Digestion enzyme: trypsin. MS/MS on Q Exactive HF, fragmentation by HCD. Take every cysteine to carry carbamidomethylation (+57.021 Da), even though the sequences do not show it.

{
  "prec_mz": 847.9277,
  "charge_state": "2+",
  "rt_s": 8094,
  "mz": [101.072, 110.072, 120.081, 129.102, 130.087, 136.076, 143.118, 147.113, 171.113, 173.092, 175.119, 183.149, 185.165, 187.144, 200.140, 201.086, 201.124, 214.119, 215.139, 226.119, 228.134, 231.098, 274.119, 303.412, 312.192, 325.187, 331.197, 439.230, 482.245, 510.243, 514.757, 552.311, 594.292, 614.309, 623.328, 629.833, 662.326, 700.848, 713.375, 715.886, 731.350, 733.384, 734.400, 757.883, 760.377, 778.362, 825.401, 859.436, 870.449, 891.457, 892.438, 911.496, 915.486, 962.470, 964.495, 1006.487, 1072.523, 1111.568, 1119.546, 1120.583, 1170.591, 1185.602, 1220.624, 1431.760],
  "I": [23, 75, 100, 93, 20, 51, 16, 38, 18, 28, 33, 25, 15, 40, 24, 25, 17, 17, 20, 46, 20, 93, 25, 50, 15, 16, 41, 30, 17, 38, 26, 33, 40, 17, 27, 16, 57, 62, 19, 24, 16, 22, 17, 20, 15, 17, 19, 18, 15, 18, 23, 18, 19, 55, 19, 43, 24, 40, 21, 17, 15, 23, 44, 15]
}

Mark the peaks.
immonium H 110.072
b12^2+ 700.848
b8 962.470
immonium Y 136.076
b10^2+ 594.292
b4 510.243
internal PQVNI 552.311
internal PQVN 439.230
b5 623.328
b2 274.119
y9 1072.523
immonium Q 101.072
y10 1185.602
y6 733.384
b7 825.401
internal PQV 325.187
y7 870.449

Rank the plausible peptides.
1) WSVHIAMHPQVNIY - 99%

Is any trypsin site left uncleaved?
None.

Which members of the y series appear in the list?
y6, y7, y9 and y10.